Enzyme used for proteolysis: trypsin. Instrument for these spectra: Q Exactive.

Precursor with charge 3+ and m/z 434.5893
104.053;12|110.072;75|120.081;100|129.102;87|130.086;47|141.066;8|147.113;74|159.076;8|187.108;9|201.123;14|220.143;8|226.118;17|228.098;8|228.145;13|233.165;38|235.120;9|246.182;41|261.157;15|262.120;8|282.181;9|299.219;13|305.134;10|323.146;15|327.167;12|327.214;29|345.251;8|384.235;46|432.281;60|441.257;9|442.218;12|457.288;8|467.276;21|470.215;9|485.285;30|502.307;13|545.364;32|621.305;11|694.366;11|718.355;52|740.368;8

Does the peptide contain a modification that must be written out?
No modification to report.

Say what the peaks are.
[(147.113, "y1 +K"), (246.182, "y2 +V"), (345.251, "y3 +V"), (432.281, "y4 +S"), (545.364, "y5 +L"), (228.145, "b2 +RA"), (327.214, "b3 +V"), (384.235, "b4 +G"), (485.285, "b5 +T"), (129.102, "y1-18"), (130.086, "y1-17"), (467.276, "b5-18"), (740.368, "b8-17"), (299.219, "a3"), (457.288, "a5"), (141.066, "int. GT-18"), (159.076, "int. GT"), (187.108, "int. SV"), (201.123, "int. LS")]

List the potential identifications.
RAVGTNGTLSVVK - 99%